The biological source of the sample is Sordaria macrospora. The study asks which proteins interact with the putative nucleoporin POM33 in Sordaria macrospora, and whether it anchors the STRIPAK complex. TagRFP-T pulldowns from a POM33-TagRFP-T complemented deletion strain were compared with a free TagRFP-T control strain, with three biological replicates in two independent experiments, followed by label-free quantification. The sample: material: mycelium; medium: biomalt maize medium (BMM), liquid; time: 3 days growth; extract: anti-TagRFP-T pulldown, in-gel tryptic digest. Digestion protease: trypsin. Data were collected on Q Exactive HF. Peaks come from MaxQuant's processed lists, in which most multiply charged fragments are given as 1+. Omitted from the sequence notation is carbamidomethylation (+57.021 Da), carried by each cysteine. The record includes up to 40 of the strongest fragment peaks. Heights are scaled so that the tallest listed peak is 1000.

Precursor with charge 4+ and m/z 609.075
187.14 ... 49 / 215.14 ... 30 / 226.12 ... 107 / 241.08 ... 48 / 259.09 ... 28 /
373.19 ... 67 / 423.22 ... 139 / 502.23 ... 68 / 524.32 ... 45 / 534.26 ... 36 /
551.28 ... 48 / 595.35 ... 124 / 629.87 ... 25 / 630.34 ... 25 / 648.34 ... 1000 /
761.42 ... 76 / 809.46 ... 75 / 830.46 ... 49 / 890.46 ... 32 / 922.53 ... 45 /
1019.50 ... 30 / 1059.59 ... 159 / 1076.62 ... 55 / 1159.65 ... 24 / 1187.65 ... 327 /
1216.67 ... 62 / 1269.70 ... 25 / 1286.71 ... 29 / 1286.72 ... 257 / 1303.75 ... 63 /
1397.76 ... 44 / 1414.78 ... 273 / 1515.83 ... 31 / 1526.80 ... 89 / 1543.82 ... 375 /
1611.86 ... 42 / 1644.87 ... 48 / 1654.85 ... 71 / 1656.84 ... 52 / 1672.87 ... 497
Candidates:
1. KPVAQAVDLHQVQEEIPQFEK (0.99)
Calculated monoisotopic mass: 2432.2700 Da
Backbone bonds with an ion: 13 of 20
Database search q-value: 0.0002
Protein match: Major facilitator superfamily (MFS) profile domain-containing protein (SMACR_08038, A0A8S8ZRH2)
Organism: Sordaria macrospora
Peak labels:
187.14 ... 49 = ? / 215.14 ... 30 = ? / 226.12 ... 107 = PQ internal / 241.08 ... 48 = EE-H2O internal / 259.09 ... 28 = EE internal /
373.19 ... 67 = PQF internal / 423.22 ... 139 = y3 / 502.23 ... 68 = PQFE internal / 524.32 ... 45 = b5 / 534.26 ... 36 = y4-NH3 /
551.28 ... 48 = y4 / 595.35 ... 124 = b6 / 629.87 ... 25 = ? / 630.34 ... 25 = ? / 648.34 ... 1000 = y5 /
761.42 ... 76 = y6 / 809.46 ... 75 = b8 / 830.46 ... 49 = ? / 890.46 ... 32 = y7 / 922.53 ... 45 = b9 /
1019.50 ... 30 = y8 / 1059.59 ... 159 = b10 / 1076.62 ... 55 = ? / 1159.65 ... 24 = a11 / 1187.65 ... 327 = b11 /
1216.67 ... 62 = ? / 1269.70 ... 25 = b12-NH3 / 1286.71 ... 29 = ? / 1286.72 ... 257 = b12 / 1303.75 ... 63 = ? /
1397.76 ... 44 = b13-NH3 / 1414.78 ... 273 = b13 / 1515.83 ... 31 = a14 / 1526.80 ... 89 = b14-NH3 / 1543.82 ... 375 = b14 /
1611.86 ... 42 = ? / 1644.87 ... 48 = a15 / 1654.85 ... 71 = b15-H2O / 1656.84 ... 52 = ? / 1672.87 ... 497 = b15